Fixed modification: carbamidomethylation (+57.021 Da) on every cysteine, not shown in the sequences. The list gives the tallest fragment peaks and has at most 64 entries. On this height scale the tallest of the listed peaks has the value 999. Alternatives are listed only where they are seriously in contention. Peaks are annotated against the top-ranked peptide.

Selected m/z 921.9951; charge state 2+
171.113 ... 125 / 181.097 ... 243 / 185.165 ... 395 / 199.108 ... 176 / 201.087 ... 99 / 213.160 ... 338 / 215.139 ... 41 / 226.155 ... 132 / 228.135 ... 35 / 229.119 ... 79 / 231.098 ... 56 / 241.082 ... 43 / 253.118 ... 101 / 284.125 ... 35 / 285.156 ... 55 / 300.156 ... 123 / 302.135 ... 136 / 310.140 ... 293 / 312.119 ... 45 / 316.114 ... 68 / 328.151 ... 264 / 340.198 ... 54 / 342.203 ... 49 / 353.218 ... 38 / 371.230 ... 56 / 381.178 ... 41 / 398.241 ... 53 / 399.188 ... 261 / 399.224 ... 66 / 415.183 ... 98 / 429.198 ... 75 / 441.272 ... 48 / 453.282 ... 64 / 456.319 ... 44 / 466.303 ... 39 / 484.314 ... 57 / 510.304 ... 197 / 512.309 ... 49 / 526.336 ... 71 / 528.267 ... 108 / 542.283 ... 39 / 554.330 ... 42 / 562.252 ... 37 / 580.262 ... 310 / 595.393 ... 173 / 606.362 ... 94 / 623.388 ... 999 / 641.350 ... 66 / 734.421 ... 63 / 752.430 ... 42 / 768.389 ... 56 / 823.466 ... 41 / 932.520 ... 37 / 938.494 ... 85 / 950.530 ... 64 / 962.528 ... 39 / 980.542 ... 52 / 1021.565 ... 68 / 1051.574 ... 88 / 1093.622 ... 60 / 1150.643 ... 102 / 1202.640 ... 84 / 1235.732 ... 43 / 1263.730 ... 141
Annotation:
  253.118 y2 +AY
  580.262 y5 +PTE
  1202.640 y11
  213.160 b2 +VI
  441.272 b4 +ID
  512.309 b5 +A
  641.350 b6 +E
  980.542 b9 +PKN
  1093.622 b10 +I
  1150.643 b11 +G
  1263.730 b12 +L
  562.252 y5-H2O
  962.528 b9-H2O
  185.165 a2
  484.314 a5
  1235.732 a12
  284.125 internal TEA-H2O
  285.156 internal NIG
  300.156 internal IDA
  302.135 internal TEA
  310.140 internal PTE-H2O
  316.114 internal DAE
  328.151 internal PTE
  340.198 internal PKN
  342.203 internal IID
  398.241 internal NIGL
  399.188 internal PTEA
  429.198 internal IDAE
  453.282 internal PKNI
  510.304 internal PKNIG
  623.388 internal PKNIGL
What it could be:
1) VIIDAEPKNIGLPTEAY: 99%
PTMs: none | Molecular formula: C84H135N19O27 | Monoisotopic mass: 1841.9775 Da | Error: -1.0 ppm | Intensity explained: 65% | Backbone bonds with an ion: 9 of 16 | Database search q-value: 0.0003 | Taxon: Caenorhabditis elegans | Stretches of unproven order: V1-I2, I3-D4, P7-N9, P13-E15, A16-Y17

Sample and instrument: The sample was sourced from Caenorhabditis elegans. Experimental condition: strain: syp-4::ha(ie29); gfp::cosa-1(meIs8); genotype: HA-tagged SYP-4, GFP-tagged COSA-1; material: meiotic nuclei from germline; time: young adult (48 hours after L1); medium: peptone-enriched nematode growth medium with E. coli OP50; treatment: bait: anti-HA antibody (SYP-4::HA); extract: anti-HA immunoprecipitation, in-gel digestion. Enzyme: chymotrypsin.